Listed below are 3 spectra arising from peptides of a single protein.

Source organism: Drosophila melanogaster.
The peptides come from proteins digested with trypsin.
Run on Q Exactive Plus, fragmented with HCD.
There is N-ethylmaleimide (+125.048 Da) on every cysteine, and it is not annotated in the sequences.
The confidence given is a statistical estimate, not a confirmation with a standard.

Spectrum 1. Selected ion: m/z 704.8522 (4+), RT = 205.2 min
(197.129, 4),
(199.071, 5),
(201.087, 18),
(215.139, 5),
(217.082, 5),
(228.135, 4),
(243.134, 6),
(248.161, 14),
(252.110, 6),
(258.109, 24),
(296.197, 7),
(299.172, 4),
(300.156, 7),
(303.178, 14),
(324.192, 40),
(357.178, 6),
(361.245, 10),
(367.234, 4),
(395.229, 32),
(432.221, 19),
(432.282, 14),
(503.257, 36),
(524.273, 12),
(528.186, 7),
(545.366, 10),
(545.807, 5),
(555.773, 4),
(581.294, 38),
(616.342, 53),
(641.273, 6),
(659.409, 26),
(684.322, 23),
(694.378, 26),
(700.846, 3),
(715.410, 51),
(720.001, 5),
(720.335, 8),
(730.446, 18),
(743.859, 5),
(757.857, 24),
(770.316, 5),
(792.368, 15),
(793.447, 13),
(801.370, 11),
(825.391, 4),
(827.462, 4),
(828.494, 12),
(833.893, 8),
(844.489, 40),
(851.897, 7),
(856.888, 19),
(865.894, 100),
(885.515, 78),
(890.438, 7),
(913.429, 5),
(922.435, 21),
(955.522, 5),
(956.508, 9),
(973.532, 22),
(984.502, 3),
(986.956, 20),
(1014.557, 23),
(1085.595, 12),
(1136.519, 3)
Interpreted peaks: 248.16 = y2 +TK, 361.25 = y3 +L, 432.28 = y4 +A, 545.37 = y5 +L, 659.41 = y6 +N, 730.45 = y7 +A, 844.49 = y8 +N, 973.53 = y9 +E, 252.11 = b2 +HN, 528.19 = b4 +M(ox)E, 641.27 = b5 +L, 770.32 = b6 +E, 555.77 = b9(2+) +ALR, 684.32 = b11(2+) +EQ, 757.86 = b12(2+) +F, 801.37 = b13(2+) +S, 865.89 = b14(2+) +E, 922.44 = b15(2+) +L, 986.96 = b16(2+) +E, 720.00 = b18(3+) +NA, 1136.52 = b19(2+) +N, 827.46 = y8-NH3, 955.52 = y9-H2O, 956.51 = y9-NH3, 890.44 = b8-CH4SO, 792.37 = b13-H2O(2+), 856.89 = b14-H2O(2+), 913.43 = b15-H2O(2+), 197.13 = int(LT-H2O), 199.07 = int(SE-H2O), 201.09 = int(EA), 215.14 = int(LT), 217.08 = int(SE), 228.14 = int(NL), 243.13 = int(EL), 258.11 = int(EQ), 299.17 = int(ANL), 357.18 = int(LEN), 720.34 = b18(3+) M+1
Proposed peptide: HNM(ox)ELEALREQFSELENANLALTK
Match confidence: 99%

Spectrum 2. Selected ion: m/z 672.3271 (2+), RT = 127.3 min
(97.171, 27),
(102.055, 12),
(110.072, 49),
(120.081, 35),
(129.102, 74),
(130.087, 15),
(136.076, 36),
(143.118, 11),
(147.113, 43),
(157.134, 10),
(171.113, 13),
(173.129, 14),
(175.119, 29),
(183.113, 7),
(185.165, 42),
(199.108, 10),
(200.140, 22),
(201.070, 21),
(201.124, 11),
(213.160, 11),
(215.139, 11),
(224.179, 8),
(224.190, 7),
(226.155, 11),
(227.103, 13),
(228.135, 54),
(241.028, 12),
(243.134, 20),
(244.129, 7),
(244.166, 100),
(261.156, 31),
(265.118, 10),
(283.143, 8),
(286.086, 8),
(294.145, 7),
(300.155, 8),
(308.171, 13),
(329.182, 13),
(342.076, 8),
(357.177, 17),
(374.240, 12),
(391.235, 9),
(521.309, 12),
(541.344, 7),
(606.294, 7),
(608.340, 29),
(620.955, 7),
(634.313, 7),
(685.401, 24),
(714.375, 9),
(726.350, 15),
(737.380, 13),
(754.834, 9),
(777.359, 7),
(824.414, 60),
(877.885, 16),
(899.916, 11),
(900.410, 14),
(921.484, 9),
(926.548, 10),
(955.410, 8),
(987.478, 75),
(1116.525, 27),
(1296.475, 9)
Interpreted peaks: 147.11 = y1 +K, 261.16 = y2 +N, 374.24 = y3 +L, 521.31 = y4 +F, 608.34 = y5 +S, 737.38 = y6 +E, 824.41 = y7 +S, 987.48 = y8 +Y, 1116.53 = y9 +E, 228.14 = b3 +GGL, 357.18 = b4 +E, 129.10 = y1-H2O, 130.09 = y1-NH3, 244.13 = y2-NH3, 200.14 = a3, 329.18 = a4, 300.16 = int(GLE), 102.06 = imm. E, 120.08 = imm. F, 136.08 = imm. Y
Proposed peptide: GGLEYSESFLNK
Match confidence: 99%

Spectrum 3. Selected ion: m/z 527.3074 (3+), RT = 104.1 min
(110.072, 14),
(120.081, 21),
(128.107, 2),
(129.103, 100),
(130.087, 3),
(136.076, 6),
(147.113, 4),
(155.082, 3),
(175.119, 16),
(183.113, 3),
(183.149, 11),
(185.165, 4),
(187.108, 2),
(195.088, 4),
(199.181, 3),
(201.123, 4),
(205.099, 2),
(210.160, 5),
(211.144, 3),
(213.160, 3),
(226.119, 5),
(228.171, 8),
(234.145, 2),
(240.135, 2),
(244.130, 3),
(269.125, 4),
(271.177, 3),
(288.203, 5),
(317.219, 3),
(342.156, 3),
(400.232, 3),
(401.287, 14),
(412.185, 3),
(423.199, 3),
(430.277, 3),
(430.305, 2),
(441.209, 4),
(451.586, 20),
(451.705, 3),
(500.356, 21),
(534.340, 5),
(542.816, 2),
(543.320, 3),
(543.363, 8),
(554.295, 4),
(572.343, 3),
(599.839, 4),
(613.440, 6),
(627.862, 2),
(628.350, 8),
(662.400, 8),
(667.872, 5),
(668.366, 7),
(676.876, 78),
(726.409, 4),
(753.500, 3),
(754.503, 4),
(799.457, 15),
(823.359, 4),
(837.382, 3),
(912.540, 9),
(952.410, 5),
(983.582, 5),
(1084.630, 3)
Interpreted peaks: 175.12 = y1 +R, 534.34 = y4 +FLV, 662.40 = y5 +Q, 799.46 = y6 +H, 400.23 = y6(2+), 912.54 = y7 +I, 983.58 = y8 +A, 1084.63 = y9 +T, 542.82 = y9(2+), 599.84 = y10(2+) +N, 628.35 = y11(2+) +G, 676.88 = y12(2+) +P, 451.59 = y12(3+), 726.41 = y13(2+) +V, 228.17 = b2 +KV, 667.87 = y12-H2O(2+), 210.16 = b2-H2O, 211.14 = b2-NH3, 183.11 = b4-NH3(2+), 240.14 = b5-NH3(2+), 155.08 = int(PG), 185.17 = int(LV-CO), 213.16 = int(LV), 269.13 = int(PGN), 441.21 = int(PGNTA), 554.30 = int(PGNTAI), 110.07 = imm. H, 120.08 = imm. F, 543.32 = y9(2+) M+1
Proposed peptide: KVPGNTAIHQFLVR
Match confidence: 95%

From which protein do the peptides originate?
Serine/threonine-protein kinase Genghis Khan (gek, Q9W1B0).